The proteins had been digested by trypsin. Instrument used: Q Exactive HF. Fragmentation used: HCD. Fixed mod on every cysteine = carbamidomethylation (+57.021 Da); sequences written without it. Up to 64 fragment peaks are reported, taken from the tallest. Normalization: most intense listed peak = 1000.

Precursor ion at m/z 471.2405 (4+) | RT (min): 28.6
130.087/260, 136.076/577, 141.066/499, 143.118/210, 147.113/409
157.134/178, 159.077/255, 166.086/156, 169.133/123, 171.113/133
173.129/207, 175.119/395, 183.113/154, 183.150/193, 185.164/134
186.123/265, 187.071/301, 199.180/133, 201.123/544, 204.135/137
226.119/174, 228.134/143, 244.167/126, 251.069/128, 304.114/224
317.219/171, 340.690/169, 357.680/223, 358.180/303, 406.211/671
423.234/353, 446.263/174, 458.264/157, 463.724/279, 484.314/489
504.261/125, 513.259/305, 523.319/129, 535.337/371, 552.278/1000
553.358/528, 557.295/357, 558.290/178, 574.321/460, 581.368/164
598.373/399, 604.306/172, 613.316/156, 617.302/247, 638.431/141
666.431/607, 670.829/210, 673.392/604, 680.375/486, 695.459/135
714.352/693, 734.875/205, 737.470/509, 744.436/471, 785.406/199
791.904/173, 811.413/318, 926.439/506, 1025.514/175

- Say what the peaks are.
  {"y1": 175.12, "y3": 423.23, "y4": 552.28, "y5": 680.38, "y5++": 340.69, "y6": 811.41, "y6++": 406.21, "y7": 926.44, "y7++": 463.72, "y8": 1025.51, "y8++": 513.26, "y10++": 613.32, "y11++": 670.83, "y12++": 734.88, "y13++": 791.90, "y15+++": 604.31, "b2": 187.07, "a2": 159.08}

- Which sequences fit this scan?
  1) ADINKDSLVDMKEFTR (very strong)

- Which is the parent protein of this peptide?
  EF-hand domain-containing protein (pdam_00011430, A0A3M6URJ8, Pocillopora damicornis), residues 176 to 191.